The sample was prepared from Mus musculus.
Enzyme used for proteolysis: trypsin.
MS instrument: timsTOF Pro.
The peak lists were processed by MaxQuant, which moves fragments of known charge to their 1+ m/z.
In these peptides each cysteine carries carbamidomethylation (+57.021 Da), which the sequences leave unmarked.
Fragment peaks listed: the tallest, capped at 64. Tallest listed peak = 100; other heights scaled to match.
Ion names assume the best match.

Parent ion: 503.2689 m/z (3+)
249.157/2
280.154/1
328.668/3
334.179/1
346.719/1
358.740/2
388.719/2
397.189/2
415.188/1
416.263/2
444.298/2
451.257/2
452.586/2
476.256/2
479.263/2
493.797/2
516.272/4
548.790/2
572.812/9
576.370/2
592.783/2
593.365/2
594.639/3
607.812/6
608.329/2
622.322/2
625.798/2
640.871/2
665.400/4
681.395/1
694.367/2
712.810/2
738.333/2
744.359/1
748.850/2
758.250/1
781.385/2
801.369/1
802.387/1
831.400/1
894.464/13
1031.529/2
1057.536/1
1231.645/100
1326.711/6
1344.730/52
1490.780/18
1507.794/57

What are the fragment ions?
665.400 y4+ | 894.464 y6+ | 1031.529 y7+ | 516.272 y7++ | 572.812 y8++ | 1231.645 y9+ | 1344.730 y10+ | 1057.536 b8+ | 607.812 y9-NH3++ | 1326.711 y10-H2O+ | 249.157 a2+ | 1507.794 prec+

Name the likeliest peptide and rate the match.
YLSLHDNK(+86.04)YIR
Conf.: fairly confident

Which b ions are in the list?
b8.